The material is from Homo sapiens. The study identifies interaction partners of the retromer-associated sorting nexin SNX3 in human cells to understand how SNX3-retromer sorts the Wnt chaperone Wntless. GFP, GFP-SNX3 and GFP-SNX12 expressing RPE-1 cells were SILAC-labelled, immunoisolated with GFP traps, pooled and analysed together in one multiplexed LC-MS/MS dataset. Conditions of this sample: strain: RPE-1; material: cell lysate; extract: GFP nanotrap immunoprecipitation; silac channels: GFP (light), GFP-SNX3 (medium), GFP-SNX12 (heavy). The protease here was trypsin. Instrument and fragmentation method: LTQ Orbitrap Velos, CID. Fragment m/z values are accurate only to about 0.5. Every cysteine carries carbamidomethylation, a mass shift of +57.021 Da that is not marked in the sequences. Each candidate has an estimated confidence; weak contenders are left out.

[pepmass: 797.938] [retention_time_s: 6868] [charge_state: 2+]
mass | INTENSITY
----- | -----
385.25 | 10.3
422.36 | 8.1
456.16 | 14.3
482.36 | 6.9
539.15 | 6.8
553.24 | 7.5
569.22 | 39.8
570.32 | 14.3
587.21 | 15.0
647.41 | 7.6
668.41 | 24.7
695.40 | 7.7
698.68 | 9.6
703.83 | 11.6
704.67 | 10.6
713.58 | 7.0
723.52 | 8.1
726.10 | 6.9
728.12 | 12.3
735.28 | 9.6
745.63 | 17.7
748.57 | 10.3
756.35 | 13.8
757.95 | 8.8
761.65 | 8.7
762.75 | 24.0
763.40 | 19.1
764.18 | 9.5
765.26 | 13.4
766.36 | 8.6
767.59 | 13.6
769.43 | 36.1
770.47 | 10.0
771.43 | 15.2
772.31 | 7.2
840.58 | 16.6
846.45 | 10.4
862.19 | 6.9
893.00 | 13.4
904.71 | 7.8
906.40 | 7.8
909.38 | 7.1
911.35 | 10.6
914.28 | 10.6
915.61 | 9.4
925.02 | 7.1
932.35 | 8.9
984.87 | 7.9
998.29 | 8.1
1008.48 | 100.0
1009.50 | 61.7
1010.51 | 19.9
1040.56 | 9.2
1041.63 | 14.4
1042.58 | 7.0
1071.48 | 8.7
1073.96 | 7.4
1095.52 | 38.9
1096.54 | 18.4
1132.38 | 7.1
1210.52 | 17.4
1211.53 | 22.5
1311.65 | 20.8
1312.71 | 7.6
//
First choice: GLLTDSPAATVLAEAR[+10.0083] 0.99
Mods: a heavy SILAC label on R16 | Elemental formula: C62[13C]6H117N15[15N]4O24 | Calculated mass: 1593.8602 Da | Bond coverage: 9 of 15
Annotation:
m/z 456.16: y4
m/z 569.22: y5
m/z 668.41: y6
m/z 769.43: y7
m/z 911.35: y9
m/z 1008.48: y10
m/z 1095.52: y11
m/z 1210.52: y12
m/z 1311.65: y13
m/z 587.21: b6
m/z 647.41: y13-H2O^2
m/z 909.38: b10-H2O
m/z 385.25: b4 or y3
m/z 570.32: y5+i
m/z 770.47: y7+i
m/z 1009.50: y10+i
m/z 1096.54: y11+i
m/z 1312.71: y13+i